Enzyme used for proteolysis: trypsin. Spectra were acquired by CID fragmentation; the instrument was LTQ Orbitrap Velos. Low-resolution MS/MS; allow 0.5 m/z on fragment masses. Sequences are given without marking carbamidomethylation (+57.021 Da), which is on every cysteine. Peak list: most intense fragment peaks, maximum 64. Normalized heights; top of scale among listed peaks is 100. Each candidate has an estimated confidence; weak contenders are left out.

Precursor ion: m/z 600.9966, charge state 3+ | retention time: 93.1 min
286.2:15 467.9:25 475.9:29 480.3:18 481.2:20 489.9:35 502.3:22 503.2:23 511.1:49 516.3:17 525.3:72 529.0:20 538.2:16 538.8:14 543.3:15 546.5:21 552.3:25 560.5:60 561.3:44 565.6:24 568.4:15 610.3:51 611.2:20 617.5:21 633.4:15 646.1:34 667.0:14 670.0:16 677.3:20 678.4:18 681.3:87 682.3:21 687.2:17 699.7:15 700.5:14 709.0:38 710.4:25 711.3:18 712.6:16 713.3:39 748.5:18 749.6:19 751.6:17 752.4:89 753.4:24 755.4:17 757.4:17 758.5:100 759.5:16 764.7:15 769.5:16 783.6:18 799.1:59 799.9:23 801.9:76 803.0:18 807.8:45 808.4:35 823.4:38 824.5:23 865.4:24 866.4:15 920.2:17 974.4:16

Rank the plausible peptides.
DAVVQHSQLAAAVENLK(+8)
Confidence in the match: high
Other possibilities: nothing close

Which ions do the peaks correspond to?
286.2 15 b3
467.9 25 unassigned
475.9 29 unassigned
480.3 18 unassigned
481.2 20 unassigned
489.9 35 b9^2+
502.3 22 unassigned
503.2 23 unassigned
511.1 49 y4
516.3 17 b10-H2O^2+
525.3 72 b10^2+
529.0 20 unassigned
538.2 16 unassigned
538.8 14 unassigned
543.3 15 unassigned
546.5 21 unassigned
552.3 25 unassigned
560.5 60 b11^2+
561.3 44 unassigned
565.6 24 unassigned
568.4 15 unassigned
610.3 51 y5
611.2 20 y5 13C
617.5 21 unassigned
633.4 15 unassigned
646.1 34 b13^2+
667.0 14 unassigned
670.0 16 unassigned
677.3 20 unassigned
678.4 18 unassigned
681.3 87 y6
682.3 21 y6 13C
687.2 17 unassigned
699.7 15 unassigned
700.5 14 unassigned
709.0 38 y13^2+
710.4 25 b14^2+
711.3 18 unassigned
712.6 16 unassigned
713.3 39 unassigned
748.5 18 unassigned
749.6 19 unassigned
751.6 17 unassigned
752.4 89 y7
753.4 24 y7 13C
755.4 17 unassigned
757.4 17 unassigned
758.5 100 y14^2+
759.5 16 unassigned
764.7 15 unassigned
769.5 16 unassigned
783.6 18 unassigned
799.1 59 unassigned
799.9 23 unassigned
801.9 76 unassigned
803.0 18 unassigned
807.8 45 y15^2+
808.4 35 unassigned
823.4 38 y8
824.5 23 y8 13C
865.4 24 b8
866.4 15 b8 13C
920.2 17 unassigned
974.4 16 unassigned

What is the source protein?
Exocyst complex component 3 (EXOC3, O60645), residues 101 to 117.

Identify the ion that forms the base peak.
Peak at m/z 758.5, assigned y14^2+: the last 14 residues (VQHSQLAAAVENLK), charge 2+.

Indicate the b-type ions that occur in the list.
b3, b8, b9, b10, b11, b13 and b14.

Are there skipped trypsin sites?
There are none.